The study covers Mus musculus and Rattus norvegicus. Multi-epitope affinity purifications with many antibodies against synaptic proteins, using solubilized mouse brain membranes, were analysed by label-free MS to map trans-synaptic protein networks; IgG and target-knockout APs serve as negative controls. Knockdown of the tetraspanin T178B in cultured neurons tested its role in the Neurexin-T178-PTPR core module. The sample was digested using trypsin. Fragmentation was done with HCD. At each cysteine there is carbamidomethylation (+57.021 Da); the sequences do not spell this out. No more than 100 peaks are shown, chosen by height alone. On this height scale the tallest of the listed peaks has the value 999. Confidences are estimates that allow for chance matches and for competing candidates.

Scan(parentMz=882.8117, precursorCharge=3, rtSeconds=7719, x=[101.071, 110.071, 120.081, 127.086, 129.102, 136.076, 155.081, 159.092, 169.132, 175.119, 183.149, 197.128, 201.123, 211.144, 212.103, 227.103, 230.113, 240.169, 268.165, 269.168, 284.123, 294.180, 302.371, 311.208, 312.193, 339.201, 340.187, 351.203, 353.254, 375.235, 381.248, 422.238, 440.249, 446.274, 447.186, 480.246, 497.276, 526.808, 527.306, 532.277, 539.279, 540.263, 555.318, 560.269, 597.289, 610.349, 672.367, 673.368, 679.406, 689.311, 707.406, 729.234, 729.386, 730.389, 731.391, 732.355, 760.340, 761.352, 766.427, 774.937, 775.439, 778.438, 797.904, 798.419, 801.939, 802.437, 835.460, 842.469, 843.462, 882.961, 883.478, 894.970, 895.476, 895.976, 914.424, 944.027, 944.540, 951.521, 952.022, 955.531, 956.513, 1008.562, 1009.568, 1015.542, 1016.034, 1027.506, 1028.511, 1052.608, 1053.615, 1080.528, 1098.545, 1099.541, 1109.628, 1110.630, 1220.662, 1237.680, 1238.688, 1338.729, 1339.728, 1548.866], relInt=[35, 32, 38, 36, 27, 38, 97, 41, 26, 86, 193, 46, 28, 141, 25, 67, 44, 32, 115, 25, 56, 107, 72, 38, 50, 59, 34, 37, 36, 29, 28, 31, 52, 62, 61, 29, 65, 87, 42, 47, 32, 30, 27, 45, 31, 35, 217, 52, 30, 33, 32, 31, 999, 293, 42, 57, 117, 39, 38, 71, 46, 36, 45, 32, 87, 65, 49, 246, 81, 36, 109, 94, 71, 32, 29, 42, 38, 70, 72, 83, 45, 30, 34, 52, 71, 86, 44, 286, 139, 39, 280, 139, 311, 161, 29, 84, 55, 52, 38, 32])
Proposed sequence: YGPEIEAPGLAPLTQGPLLGPEAVTR
Reliability: 99%
Mods: none | Chemical formula: C120H192N30O37 | Calculated monoisotopic mass: 2645.4065 Da | Residues the ladder does not order: Y1-E4, P8-G9, P12-L13, P17-L18, P21-E22, V24-T25
Explained peaks:
mz,ion
101.071,Imm-Q
127.086,internal GP-CO
136.076,Imm-Y
155.081,internal GP
175.119,y1
183.149,internal PL-CO
201.123,internal VT
211.144,internal PL
212.103,internal TQ-H2O
227.103,internal PE
230.113,internal TQ
268.165,internal PGL
269.168,internal PGL isotope
284.123,internal GPE
294.180,internal PLT-H2O
312.193,internal PLT
339.201,internal APGL
340.187,internal PEI
375.235,y3
381.248,internal GPLL
440.249,internal PLTQ
446.274,y4
447.186,b4
497.276,internal PLTQG
526.808,y10++
527.306,y10++ isotope
532.277,a5
540.263,internal PEIEA
555.318,y11++
560.269,b5
610.349,y12-H2O++
672.367,y6
673.368,y6 isotope
689.311,b6
729.386,y7
730.389,y7 isotope
731.391,y7 2nd isotope
732.355,a7
760.340,b7
761.352,b7 isotope
766.427,y15-NH3++
774.937,y15++
775.439,y15++ isotope
801.939,y16-NH3++
802.437,y16-NH3++ isotope
842.469,y8
843.462,y8 isotope
914.424,b9
944.027,y19++
944.540,y19++ isotope
1027.506,b10
1028.511,b10 isotope
1052.608,y10
1053.615,y10 isotope
1080.528,b11-H2O
1098.545,b11
1099.541,b11 isotope
1109.628,y11
1110.630,y11 isotope
1220.662,y12-NH3
1237.680,y12
1238.688,y12 isotope
1338.729,y13
1339.728,y13 isotope
1548.866,y15